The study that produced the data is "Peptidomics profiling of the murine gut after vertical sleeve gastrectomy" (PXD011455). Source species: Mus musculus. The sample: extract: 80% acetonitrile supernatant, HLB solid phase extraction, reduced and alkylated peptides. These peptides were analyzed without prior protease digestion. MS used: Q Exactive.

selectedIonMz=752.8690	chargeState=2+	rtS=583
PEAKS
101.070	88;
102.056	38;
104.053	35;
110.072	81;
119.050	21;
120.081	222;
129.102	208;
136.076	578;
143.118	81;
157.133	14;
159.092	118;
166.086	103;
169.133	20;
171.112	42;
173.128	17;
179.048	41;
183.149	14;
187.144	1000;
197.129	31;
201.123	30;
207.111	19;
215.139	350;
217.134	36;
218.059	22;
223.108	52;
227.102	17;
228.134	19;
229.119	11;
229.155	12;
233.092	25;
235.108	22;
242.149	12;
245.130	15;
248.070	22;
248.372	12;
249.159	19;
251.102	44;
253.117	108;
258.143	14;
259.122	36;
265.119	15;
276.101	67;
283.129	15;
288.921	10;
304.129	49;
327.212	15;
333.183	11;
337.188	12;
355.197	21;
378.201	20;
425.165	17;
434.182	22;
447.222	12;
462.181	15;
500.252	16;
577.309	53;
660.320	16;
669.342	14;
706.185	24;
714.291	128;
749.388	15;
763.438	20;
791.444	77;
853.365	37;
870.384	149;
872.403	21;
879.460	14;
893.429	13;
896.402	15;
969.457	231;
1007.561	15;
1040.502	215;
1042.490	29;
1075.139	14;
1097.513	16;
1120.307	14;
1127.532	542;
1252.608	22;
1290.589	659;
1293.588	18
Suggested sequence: TLYSAVRPFGC[+57.0215]SF - 99%
Modifications: carbamidomethylation on C11 | Molecular formula: C69H101N17O19S | Precursor error: +3.6 ppm | Share of listed intensity explained: 76% | Cleavages seen: 8 of 12 | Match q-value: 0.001 | Protein: Proteasome subunit alpha type-3 (Psma3, O70435) | Position in protein: 124-136 | Species: Mus musculus | Neutral mass: 1503.723 Da | Residues whose order the peaks leave open: T1-L2, P8-C11
Ion assignments: [(120.081, "imm F"), (136.076, "imm Y"), (143.118, "int. AV-28"), (166.086, "y1"), (171.112, "int. AV"), (187.144, "a2"), (197.129, "b2-18"), (215.139, "b2"), (218.059, "int. GC[+57.0215]"), (223.108, "int. YS-28"), (233.092, "int. YS-18"), (235.108, "y2-18"), (248.070, "int. C[+57.0215]S"), (251.102, "int. YS"), (253.117, "y2"), (258.143, "int. SAV"), (327.212, "int. AVR"), (378.201, "b3"), (447.222, "b4-18"), (462.181, "int. PFGC[+57.0215]"), (714.291, "y6"), (791.444, "b7"), (853.365, "y7-17"), (870.384, "y7"), (969.457, "y8"), (1040.502, "y9"), (1127.532, "y10"), (1252.608, "b11"), (1290.589, "y11")]